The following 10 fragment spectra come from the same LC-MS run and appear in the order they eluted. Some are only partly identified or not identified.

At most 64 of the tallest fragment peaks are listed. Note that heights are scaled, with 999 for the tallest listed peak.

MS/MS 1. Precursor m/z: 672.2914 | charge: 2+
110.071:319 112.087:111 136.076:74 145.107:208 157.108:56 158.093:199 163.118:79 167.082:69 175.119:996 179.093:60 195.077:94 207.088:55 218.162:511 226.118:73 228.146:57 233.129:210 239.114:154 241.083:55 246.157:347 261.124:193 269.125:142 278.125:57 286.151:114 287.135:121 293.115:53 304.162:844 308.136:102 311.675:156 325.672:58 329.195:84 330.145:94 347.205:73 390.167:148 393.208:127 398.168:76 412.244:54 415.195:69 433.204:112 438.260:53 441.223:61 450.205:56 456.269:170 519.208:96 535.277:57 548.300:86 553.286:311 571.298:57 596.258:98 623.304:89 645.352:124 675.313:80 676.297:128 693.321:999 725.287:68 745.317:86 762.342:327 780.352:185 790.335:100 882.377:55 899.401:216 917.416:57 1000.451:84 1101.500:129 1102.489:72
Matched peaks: 175.12 = y1+ +R, 304.16 = y2+ +E, 433.20 = y3+ +E, 693.32 = y5+ +PY, 246.16 = b1+ +[iTRAQ4plex]-T, 347.21 = b2+ +T, 157.11 = y1-H2O+, 158.09 = y1-NH3+, 286.15 = y2-H2O+, 287.14 = y2-NH3+, 415.20 = y3-H2O+, 675.31 = y5-H2O+, 676.30 = y5-NH3+, 762.34 = y6-H3PO4+, 899.40 = y7-H3PO4+, 450.21 = y7-H3PO4++, 1000.45 = y8-H3PO4+, 329.20 = b2-H2O+, 553.29 = b4-H3PO4+, 325.67 = b5-H3PO4++, 218.16 = a1+, 456.27 = a3+, 623.30 = precursor-H3PO4++, 233.13 = PY-CO internal, 239.11 = TH internal, 261.12 = PY internal, 293.12 = YE internal, 390.17 = PYE internal, 519.21 = PYEE internal, 110.07 = imm H, 112.09 = imm R-NH3, 136.08 = imm Y, 145.11 = tag ion
Peptide: [iTRAQ4plex]-TTHS[Phospho]PYEER (prob. 98%)
Intensity explained: 74%
Bonds covered: 6 of 8
Taxon: Homo sapiens
Residues whose order the peaks leave open: H3-S4, P5-Y6

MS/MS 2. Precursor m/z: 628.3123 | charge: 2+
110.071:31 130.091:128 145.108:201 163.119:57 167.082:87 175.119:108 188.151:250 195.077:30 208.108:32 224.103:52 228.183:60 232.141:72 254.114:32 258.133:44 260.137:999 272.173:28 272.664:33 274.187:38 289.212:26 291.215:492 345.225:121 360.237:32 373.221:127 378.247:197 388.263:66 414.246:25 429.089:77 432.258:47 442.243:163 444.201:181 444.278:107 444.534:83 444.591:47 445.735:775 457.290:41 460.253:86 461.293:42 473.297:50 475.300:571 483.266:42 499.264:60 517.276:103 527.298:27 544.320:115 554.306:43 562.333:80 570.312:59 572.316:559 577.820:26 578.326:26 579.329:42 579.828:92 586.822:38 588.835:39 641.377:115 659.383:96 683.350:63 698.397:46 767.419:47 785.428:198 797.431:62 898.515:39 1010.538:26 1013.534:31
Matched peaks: 291.22 = y1+ +K[iTRAQ4plex], 378.25 = y2+ +S, 475.30 = y3+ +P, 260.14 = b1+ +[iTRAQ4plex]-D, 373.22 = b2+ +I, 460.25 = b3+ +S, 517.28 = b4+ +G, 274.19 = y1-NH3+, 360.24 = y2-H2O+, 457.29 = y3-H2O+, 544.32 = y4-H3PO4+, 272.66 = y4-H3PO4++, 641.38 = y5-H3PO4+, 698.40 = y6-H3PO4+, 785.43 = y7-H3PO4+, 898.52 = y8-H3PO4+, 442.24 = b3-H2O+, 499.26 = b4-H2O+, 683.35 = b6-H3PO4+, 232.14 = a1+, 345.23 = a2+, 432.26 = a3+, 579.33 = precursor-H3PO4++, 145.11 = tag ion
Peptide: [iTRAQ4plex]-DISGPS[Phospho]PSK[iTRAQ4plex] (prob. 98%)
Intensity explained: 52%
Bonds covered: 7 of 8
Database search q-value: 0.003
Taxon: Homo sapiens
Residues whose order the peaks leave open: P5-S6

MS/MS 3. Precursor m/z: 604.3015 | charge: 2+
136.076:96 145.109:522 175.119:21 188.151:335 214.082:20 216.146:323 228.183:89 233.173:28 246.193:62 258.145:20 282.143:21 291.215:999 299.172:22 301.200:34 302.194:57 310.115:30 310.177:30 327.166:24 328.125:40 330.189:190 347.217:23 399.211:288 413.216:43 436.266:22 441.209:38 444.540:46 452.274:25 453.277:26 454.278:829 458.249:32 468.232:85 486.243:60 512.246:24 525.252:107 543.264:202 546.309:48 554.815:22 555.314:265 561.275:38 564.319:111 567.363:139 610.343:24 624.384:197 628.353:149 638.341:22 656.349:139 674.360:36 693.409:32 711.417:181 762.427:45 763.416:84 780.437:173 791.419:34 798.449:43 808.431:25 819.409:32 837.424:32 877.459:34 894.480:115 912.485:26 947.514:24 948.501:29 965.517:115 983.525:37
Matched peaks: 291.22 = y1+ +K[iTRAQ4plex], 454.28 = y2+ +Y, 567.36 = y3+ +L, 624.38 = y4+ +G, 711.42 = y5+ +S, 216.15 = b1+ +[iTRAQ4plex]-A, 330.19 = b2+ +N, 436.27 = y2-H2O+, 693.41 = y5-H2O+, 780.44 = y6-H3PO4+, 894.48 = y7-H3PO4+, 399.21 = b3-H3PO4+, 486.24 = b4-H3PO4+, 543.26 = b5-H3PO4+, 656.35 = b6-H3PO4+, 819.41 = b7-H3PO4+, 188.15 = a1+, 302.19 = a2+, 555.31 = precursor-H3PO4++, 258.15 = SGL internal, 136.08 = imm Y, 145.11 = tag ion
Peptide: [iTRAQ4plex]-ANS[Phospho]SGLYK[iTRAQ4plex] (prob. 95%)
Intensity explained: 74%
Bonds covered: 7 of 7
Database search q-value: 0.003
Taxon: Homo sapiens
Residues whose order the peaks leave open: none

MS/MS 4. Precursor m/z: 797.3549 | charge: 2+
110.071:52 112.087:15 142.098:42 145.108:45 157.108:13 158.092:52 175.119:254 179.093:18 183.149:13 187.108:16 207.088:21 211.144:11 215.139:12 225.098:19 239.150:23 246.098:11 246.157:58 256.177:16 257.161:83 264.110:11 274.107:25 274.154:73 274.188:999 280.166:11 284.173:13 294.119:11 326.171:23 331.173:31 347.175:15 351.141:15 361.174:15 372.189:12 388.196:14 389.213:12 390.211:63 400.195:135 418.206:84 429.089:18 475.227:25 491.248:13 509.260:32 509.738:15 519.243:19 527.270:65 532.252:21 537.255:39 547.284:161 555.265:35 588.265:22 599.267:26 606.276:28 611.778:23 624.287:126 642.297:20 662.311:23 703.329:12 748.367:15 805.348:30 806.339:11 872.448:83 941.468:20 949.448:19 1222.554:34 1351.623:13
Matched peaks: 175.12 = y1+ +R, 274.19 = y2+ +V, 389.21 = y3+ +D, 547.28 = y5+ +SA, 662.31 = y6+ +D, 872.45 = y8+ +PL, 274.15 = b1+ +[iTRAQ4plex]-E, 331.17 = b2+ +G, 418.21 = b3+ +S, 555.27 = b4+ +H, 157.11 = y1-H2O+, 158.09 = y1-NH3+, 256.18 = y2-H2O+, 257.16 = y2-NH3+, 372.19 = y3-NH3+, 941.47 = y9-H3PO4+, 400.20 = b3-H2O+, 537.26 = b4-H2O+, 624.29 = b5-H3PO4+, 361.17 = b6-H3PO4++, 949.45 = b8-H3PO4+, 475.23 = b8-H3PO4++, 1222.55 = b11-H3PO4+, 611.78 = b11-H3PO4++, 246.16 = a1+, 390.21 = a3+, 527.27 = a4+, 748.37 = precursor-H3PO4++, 183.15 = PL-CO internal, 207.09 = SH-H2O internal, 211.14 = PL internal, 225.10 = SH internal, 274.11 = DSA internal, 326.17 = PLD internal, 599.27 = PLDSAD internal, 110.07 = imm H, 112.09 = imm R-NH3, 145.11 = tag ion
Peptide: [iTRAQ4plex]-EGSHS[Phospho]PLDSADVR (prob. 99%)
Intensity explained: 86%
Bonds covered: 10 of 12
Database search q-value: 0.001
Taxon: Homo sapiens
Residues whose order the peaks leave open: P6-L7, S9-A10

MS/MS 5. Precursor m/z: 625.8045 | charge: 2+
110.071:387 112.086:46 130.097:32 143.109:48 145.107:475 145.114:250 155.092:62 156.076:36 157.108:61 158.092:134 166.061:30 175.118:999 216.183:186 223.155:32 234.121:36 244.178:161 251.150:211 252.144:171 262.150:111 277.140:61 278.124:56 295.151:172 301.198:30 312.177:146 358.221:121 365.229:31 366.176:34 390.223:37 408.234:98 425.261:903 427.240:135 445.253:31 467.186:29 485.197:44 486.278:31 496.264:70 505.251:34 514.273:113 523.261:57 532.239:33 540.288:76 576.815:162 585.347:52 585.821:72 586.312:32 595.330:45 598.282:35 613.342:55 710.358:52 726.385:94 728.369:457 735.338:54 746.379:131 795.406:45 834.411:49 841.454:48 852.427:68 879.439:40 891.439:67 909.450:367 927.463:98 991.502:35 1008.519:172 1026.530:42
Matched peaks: 175.12 = y1+ +R, 312.18 = y2+ +H, 425.26 = y3+ +L, 540.29 = y4+ +D, 726.39 = y6+ +SV, 244.18 = b1+ +[iTRAQ4plex]-V, 301.20 = b2+ +G, 358.22 = b3+ +G, 157.11 = y1-H2O+, 158.09 = y1-NH3+, 295.15 = y2-NH3+, 408.23 = y3-NH3+, 523.26 = y4-NH3+, 795.41 = y7-H3PO4+, 852.43 = y8-H3PO4+, 909.45 = y9-H3PO4+, 427.24 = b4-H3PO4+, 514.27 = b5-H3PO4+, 613.34 = b6-H3PO4+, 728.37 = b7-H3PO4+, 841.45 = b8-H3PO4+, 216.18 = a1+, 576.82 = precursor-H3PO4++, 223.16 = LH-CO internal, 251.15 = LH internal, 366.18 = DLH internal, 110.07 = imm H, 112.09 = imm R-NH3, 145.11 = tag ion
Peptide: [iTRAQ4plex]-VGGS[Phospho]SVDLHR (prob. 80%); else [iTRAQ4plex]-VGGSS[Phospho]VDLHR (prob. 20%)
These differ only in where the modification sits.
Taxon: Homo sapiens

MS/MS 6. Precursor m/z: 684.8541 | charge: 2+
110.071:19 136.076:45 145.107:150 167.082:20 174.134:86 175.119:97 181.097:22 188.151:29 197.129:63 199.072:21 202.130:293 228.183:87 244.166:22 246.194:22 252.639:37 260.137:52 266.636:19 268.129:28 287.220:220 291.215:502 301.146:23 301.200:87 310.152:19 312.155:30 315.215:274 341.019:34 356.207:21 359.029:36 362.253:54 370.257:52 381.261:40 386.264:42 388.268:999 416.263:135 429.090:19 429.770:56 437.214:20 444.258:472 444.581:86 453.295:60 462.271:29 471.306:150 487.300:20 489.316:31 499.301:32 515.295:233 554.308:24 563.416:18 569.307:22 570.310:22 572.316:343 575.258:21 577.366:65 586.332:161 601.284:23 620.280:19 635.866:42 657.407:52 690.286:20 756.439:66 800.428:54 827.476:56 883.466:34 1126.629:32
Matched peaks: 291.22 = y1+ +K[iTRAQ4plex], 388.27 = y2+ +P, 202.13 = b1+ +[iTRAQ4plex]-G, 315.22 = b2+ +L, 444.26 = b3+ +E, 515.30 = b4+ +A, 572.32 = b5+ +G, 800.43 = b7+ +LD, 370.26 = y2-H2O+, 471.31 = y3-H3PO4+, 586.33 = y4-H3PO4+, 756.44 = y6-H3PO4+, 827.48 = y7-H3PO4+, 554.31 = b5-H2O+, 883.47 = b8-H3PO4+, 174.13 = a1+, 287.22 = a2+, 416.26 = a3+, 487.30 = a4+, 635.87 = precursor-H3PO4++, 145.11 = tag ion
Peptide: [iTRAQ4plex]-GLEAGLDT[Phospho]PK[iTRAQ4plex] (prob. 99%)
Intensity explained: 73%
Bonds covered: 8 of 9
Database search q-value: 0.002
Taxon: Homo sapiens
Residues whose order the peaks leave open: L6-D7

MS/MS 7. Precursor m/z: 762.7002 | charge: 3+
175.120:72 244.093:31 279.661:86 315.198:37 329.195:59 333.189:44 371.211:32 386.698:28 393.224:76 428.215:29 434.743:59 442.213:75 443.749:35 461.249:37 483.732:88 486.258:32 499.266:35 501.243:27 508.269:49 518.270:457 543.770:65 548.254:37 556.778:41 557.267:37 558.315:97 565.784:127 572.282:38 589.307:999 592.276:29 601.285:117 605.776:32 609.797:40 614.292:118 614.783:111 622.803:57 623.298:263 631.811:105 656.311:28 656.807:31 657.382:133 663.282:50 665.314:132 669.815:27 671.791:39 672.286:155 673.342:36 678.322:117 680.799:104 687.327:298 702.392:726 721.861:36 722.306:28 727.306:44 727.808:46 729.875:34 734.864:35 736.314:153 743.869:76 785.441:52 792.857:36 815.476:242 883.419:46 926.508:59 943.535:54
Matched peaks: 175.12 = y1+ +R, 333.19 = y3+ +SA, 461.25 = y4+ +Q, 518.27 = y5+ +G, 589.31 = y6+ +A, 702.39 = y7+ +I, 815.48 = y8+ +L, 943.54 = y9+ +Q, 883.42 = b6+, 442.21 = b6++, 672.29 = b10++, 736.31 = b11++ +Q, 792.86 = b12++ +L, 501.24 = y5-NH3+, 572.28 = y6-NH3+, 926.51 = y9-NH3+, 558.32 = b4-H3PO4+, 279.66 = b4-H3PO4++, 657.38 = b5-H3PO4+, 329.20 = b5-H3PO4++, 785.44 = b6-H3PO4+, 393.22 = b6-H3PO4++, 443.75 = b7-H3PO4++, 483.73 = b7-H2O++, 508.27 = b8-H3PO4++, 548.25 = b8-H2O++, 565.78 = b9-H3PO4++, 623.30 = b10-H3PO4++, 663.28 = b10-H2O++, 687.33 = b11-H3PO4++, 727.31 = b11-H2O++, 727.81 = b11-NH3++, 743.87 = b12-H3PO4++, 244.09 = DQ internal
Peptide: [iTRAQ4plex]-SRTS[Phospho]VQTEDDQLIAGQSAR (prob. 45%); else [iTRAQ4plex]-S[Phospho]RTSVQTEDDQLIAGQSAR (prob. 30%); else [iTRAQ4plex]-SRT[Phospho]SVQTEDDQLIAGQSAR (prob. 25%)
These differ only in where the modification sits.

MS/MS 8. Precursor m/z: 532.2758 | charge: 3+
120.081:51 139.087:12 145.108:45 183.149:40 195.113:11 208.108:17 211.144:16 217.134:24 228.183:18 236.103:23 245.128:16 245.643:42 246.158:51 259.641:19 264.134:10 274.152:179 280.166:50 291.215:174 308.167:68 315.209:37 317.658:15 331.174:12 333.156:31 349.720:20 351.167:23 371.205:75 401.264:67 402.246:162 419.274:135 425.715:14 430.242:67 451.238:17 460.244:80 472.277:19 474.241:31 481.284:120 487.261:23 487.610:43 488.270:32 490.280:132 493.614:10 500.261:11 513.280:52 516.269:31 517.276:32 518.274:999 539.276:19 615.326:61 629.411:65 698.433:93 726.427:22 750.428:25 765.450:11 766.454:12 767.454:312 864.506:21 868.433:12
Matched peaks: 291.22 = y1+ +K[iTRAQ4plex], 419.27 = y2+ +Q, 629.41 = y4+ +PL, 315.21 = y4++, 539.28 = y8++, 274.15 = b1+ +[iTRAQ4plex]-E, 371.21 = b2+ +P, 518.27 = b3+ +F, 615.33 = b4+ +P, 401.26 = y2-H2O+, 402.25 = y2-NH3+, 698.43 = y5-H3PO4+, 349.72 = y5-H3PO4++, 500.26 = b3-H2O+, 868.43 = b7-H3PO4+, 246.16 = a1+, 490.28 = a3+, 183.15 = PL-CO internal, 195.11 = PP internal, 211.14 = PL internal, 217.13 = PF-CO internal, 245.13 = PF internal, 120.08 = imm F, 145.11 = tag ion
Peptide: [iTRAQ4plex]-EPFPPSS[Phospho]PLQK[iTRAQ4plex] (prob. 95%)
Intensity explained: 66%
Bonds covered: 7 of 10
Taxon: Homo sapiens
Residues whose order the peaks leave open: P5-S7, P8-L9

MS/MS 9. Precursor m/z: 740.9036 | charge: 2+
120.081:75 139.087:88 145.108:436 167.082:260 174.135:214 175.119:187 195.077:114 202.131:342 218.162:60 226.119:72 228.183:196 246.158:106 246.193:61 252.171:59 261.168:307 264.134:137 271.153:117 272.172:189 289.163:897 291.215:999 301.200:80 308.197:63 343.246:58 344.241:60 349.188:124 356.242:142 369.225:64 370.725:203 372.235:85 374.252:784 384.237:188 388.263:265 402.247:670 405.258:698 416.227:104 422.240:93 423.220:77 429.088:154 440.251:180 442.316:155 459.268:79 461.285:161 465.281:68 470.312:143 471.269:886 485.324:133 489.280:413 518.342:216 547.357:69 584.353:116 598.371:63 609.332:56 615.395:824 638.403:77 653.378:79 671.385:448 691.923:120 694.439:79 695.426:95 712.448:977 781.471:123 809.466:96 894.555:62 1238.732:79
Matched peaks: 291.22 = y1+ +K[iTRAQ4plex], 405.26 = y2+ +N, 518.34 = y3+ +L, 615.40 = y4+ +P, 712.45 = y5+ +P, 202.13 = b1+ +[iTRAQ4plex]-G, 289.16 = b2+ +S, 402.25 = b3+ +L, 489.28 = b4+ +S, 598.37 = y4-NH3+, 695.43 = y5-NH3+, 781.47 = y6-H3PO4+, 894.56 = y7-H3PO4+, 271.15 = b2-H2O+, 384.24 = b3-H2O+, 471.27 = b4-H2O+, 584.35 = b5-H2O+, 671.39 = b6-H3PO4+, 174.14 = a1+, 261.17 = a2+, 374.25 = a3+, 461.29 = a4+, 691.92 = precursor-H3PO4++, 308.20 = PPL internal, 422.24 = PPLN internal, 145.11 = tag ion
Peptide: [iTRAQ4plex]-GSLSLS[Phospho]PPLNK[iTRAQ4plex] (prob. 99%)
Intensity explained: 71%
Bonds covered: 9 of 10
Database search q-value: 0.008
Taxon: Homo sapiens
Residues whose order the peaks leave open: L5-S6

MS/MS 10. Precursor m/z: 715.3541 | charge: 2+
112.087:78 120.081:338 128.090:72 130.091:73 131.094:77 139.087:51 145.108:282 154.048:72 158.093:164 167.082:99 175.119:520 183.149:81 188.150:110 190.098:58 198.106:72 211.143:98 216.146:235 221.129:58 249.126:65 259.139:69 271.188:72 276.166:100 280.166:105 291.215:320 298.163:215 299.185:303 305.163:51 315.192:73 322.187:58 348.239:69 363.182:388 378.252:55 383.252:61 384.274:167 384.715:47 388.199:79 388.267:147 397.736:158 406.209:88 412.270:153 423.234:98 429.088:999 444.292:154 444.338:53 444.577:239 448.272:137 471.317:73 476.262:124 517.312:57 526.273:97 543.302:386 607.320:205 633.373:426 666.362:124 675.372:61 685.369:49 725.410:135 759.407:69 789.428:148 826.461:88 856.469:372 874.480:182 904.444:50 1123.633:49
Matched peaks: 175.12 = y1+ +R, 276.17 = y2+ +T, 423.23 = y3+ +F, 633.37 = y5+ +PL, 216.15 = b1+ +[iTRAQ4plex]-A, 363.18 = b2+ +M[Oxidation], 476.26 = b3+ +L, 158.09 = y1-NH3+, 259.14 = y2-NH3+, 406.21 = y3-NH3+, 759.41 = y7-H3PO4+, 856.47 = y8-H3PO4+, 299.19 = b2-CH4SO+, 412.27 = b3-CH4SO+, 188.15 = a1+, 448.27 = a3+, 666.36 = precursor-H3PO4++, 112.09 = imm R-NH3, 120.08 = imm F, 145.11 = tag ion
Peptide: [iTRAQ4plex]-AM[Oxidation]LPGS[Phospho]PLFTR (prob. 99%)
Intensity explained: 43%
Bonds covered: 7 of 10
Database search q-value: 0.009
Taxon: Homo sapiens
Residues whose order the peaks leave open: P4-S6, P7-L8

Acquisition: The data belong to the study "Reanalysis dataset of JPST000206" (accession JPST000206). Species of origin: Homo sapiens. Quantitative phosphoproteomics comparing a metastatic clone of the colorectal cancer cell line HCT116 with its non-metastatic parent clone. Experimental condition: strain: HCT116; material: cells; extract: IMAC phosphopeptide enrichment; itraq mix: metastatic clone (116, 117) and non-metastatic parent clone (114, 115). The proteins had been digested by trypsin. Analysis was carried out on LTQ Orbitrap Velos.